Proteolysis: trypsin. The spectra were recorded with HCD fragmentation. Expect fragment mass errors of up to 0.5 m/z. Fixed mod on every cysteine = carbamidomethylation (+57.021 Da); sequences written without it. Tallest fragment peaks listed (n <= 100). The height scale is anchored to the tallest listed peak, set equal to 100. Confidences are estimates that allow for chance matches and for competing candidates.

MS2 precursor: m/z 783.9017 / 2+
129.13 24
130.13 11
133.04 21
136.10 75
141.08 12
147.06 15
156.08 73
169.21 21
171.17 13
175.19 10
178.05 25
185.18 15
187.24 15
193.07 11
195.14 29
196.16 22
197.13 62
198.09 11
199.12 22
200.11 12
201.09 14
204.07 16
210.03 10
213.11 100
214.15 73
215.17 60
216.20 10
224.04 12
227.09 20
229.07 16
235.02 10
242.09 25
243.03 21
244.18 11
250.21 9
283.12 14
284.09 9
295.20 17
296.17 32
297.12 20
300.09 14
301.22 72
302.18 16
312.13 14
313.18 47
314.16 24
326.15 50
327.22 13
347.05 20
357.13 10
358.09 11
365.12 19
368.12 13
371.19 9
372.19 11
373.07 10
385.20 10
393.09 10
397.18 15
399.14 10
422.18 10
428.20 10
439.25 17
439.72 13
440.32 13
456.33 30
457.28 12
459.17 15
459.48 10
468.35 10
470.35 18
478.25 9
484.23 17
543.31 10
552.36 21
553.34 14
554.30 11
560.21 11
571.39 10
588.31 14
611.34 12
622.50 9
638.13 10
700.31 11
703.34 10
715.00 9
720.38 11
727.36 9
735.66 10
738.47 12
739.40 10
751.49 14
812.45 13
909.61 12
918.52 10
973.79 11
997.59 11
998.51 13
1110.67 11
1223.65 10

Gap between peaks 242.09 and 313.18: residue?
The gap is 71.09, which matches alanine (A), residue mass 71.04.

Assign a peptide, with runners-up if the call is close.
1. QLACGEGLADLIIGH [very high, 99%]

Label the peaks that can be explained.
156.08,y1
213.11,y2
224.04,b2-H2O
242.09,b2
295.20,b3-H2O
296.17,b3-NH3
313.18,b3
326.15,y3
439.25,y4
552.36,y5
738.47,y7
1223.65,b12-H2O